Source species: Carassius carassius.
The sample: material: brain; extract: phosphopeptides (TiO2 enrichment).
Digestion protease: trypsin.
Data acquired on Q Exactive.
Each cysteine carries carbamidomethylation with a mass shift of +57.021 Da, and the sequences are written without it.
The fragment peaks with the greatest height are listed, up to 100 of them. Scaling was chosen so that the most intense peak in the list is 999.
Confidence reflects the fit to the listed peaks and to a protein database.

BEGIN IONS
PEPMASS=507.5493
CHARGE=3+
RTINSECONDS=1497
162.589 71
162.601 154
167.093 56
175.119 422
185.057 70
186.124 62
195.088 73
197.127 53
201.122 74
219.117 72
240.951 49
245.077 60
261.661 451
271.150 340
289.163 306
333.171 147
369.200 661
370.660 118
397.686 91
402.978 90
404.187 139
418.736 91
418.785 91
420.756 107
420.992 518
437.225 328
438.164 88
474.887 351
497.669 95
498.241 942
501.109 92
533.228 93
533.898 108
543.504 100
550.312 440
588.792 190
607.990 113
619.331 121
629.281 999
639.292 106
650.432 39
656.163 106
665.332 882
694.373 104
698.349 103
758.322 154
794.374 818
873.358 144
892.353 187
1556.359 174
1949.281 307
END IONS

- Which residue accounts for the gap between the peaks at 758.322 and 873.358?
  Taking the difference yields 115.036, in agreement with aspartate (D), residue mass 115.027.

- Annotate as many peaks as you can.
  - 175.119: y1
- 369.200: y3
- 498.241: y4
- 629.281: y5
- 758.322: y6
- 873.358: y7
- 271.150: b2
- 892.353: b7
- 370.660: y6-H2O^2
- 437.225: b4-H3PO4
- 219.117: b4-H3PO4^2
- 550.312: b5-H3PO4
- 665.332: b6-H3PO4
- 333.171: b6-H3PO4^2
- 794.374: b7-H3PO4
- 438.164: b7-NH3^2
- 474.887: precursor-H3PO4^3
- 167.093: int. GH-CO
- 195.088: int. GH
- 245.077: int. DE

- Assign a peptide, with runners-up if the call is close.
  RNPS[+79.9663]LDEMEGHR, almost certain

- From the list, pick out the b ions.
  b2 and b7.

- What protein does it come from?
  Disks large homolog 2 isoform X1 (dlg2, A0A6P6QBU1, Carassius auratus), residues 510 to 521.

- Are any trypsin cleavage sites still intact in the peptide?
  Uncut after R1; total 1.

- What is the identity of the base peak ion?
  Identity of m/z 629.281: y5 - the last 5 residues (MEGHR), charge 1+.